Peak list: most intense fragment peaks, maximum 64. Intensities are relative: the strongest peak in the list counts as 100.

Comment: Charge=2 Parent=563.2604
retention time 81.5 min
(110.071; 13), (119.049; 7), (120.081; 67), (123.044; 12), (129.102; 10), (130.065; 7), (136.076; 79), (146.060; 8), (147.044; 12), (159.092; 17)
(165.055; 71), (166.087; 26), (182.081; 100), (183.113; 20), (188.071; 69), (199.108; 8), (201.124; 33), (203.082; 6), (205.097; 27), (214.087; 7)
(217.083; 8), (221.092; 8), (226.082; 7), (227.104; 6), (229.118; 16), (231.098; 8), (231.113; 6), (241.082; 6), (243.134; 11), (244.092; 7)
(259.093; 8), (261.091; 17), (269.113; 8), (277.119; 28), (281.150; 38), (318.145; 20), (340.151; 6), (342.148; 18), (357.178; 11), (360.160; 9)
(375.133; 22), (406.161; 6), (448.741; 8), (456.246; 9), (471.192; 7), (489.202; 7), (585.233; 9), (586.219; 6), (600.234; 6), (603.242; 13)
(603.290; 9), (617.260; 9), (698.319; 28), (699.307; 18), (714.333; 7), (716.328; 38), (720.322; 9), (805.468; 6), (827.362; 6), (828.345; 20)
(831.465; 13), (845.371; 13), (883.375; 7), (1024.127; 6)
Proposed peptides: {"EVMENIEVY": 0.99}
Mass error: +0.2 ppm
Bonds covered: 7 of 8
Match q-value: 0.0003
Taxon: Homo sapiens
Precursor neutral mass: 1124.506 Da
Residues the ladder does not order: E1-V2
Fragment assignments: 136.076 (imm(Y)) | 182.081 (y1) | 201.124 (a2) | 226.082 (internal EN-H2O) | 229.118 (b2) | 243.134 (internal IE) | 244.092 (internal EN) | 261.091 (internal ME) | 281.150 (y2) | 342.148 (b3-H2O) | 357.178 (internal ENI) | 360.160 (b3) | 375.133 (internal MEN) | 456.246 (internal NIEV) | 471.192 (b4-H2O) | 489.202 (b4) | 585.233 (b5-H2O) | 586.219 (b5-NH3) | 603.242 (b5) | 698.319 (b6-H2O) | 699.307 (b6-NH3) | 716.328 (b6) | 827.362 (b7-H2O) | 828.345 (b7-NH3) | 845.371 (b7)

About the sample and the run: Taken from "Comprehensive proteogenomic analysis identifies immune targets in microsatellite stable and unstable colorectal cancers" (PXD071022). Sampled organism(s): Homo sapiens. Sample details: material: primary tumor tissue (large intestine); clinical group: colorectal adenocarcinoma; extract: HLA class I peptides (W6/32 immunoprecipitation). Prep note: protease digestion skipped. Spectra from Orbitrap Ascend.